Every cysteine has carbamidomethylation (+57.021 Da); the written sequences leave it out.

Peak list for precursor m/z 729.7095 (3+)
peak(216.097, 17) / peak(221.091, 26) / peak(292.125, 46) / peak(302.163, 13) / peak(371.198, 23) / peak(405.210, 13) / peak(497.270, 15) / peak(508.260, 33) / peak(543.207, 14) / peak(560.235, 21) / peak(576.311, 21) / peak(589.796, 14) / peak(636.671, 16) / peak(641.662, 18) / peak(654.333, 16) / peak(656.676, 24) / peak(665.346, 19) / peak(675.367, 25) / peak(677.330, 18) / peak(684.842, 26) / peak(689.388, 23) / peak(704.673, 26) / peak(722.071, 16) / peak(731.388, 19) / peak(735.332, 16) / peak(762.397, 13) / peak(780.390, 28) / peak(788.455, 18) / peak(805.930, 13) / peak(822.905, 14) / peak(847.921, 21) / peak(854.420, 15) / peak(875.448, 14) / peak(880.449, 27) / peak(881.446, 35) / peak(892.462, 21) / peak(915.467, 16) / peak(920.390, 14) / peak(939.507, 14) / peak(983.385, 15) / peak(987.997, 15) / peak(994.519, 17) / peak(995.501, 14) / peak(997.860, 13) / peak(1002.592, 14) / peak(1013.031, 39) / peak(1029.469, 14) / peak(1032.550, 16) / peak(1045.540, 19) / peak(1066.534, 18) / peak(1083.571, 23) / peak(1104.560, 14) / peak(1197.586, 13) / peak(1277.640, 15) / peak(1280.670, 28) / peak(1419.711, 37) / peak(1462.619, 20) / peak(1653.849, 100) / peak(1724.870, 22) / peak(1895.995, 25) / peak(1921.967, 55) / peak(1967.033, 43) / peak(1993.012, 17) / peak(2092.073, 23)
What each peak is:
371.198,y3 +HSK
508.260,y4 +H
880.449,y7 +MQL
497.270,y8 2+ +I
1653.849,y14
1895.995,y16 +LE
1967.033,y17 +A
221.091,b2 +YG
292.125,b3 +A
405.210,b4 +L
881.446,b8
995.501,b9 +N
1066.534,b10 +A
654.333,b12 2+ +QI
731.388,y6-H2O
1104.560,y9-NH3
939.507,y16-H2O 2+
Proposed sequence: YGALEPHINAQIMQLHHSK [0.99]
Calculated monoisotopic mass: 2186.1055 Da
Precursor error: +0.5 ppm
Explained intensity: 34%
Backbone bonds with an ion: 11 of 18
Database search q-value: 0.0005
Source protein: Superoxide dismutase [Mn], mitochondrial (Sod2, P09671)
Species: Mus musculus
Precursor neutral mass: 2186.107 Da
Termini: one end was not made by the enzyme

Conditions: Taxonomy: Mus musculus. Sample conditions: material: sperm from caudal epididymis; time: 8 weeks old; multiplexed genotypes: Tmem232 knockout and wild type. Protein cleavage by trypsin. Instrument: timsTOF Pro. Note that fragments of known charge are reported as if singly charged.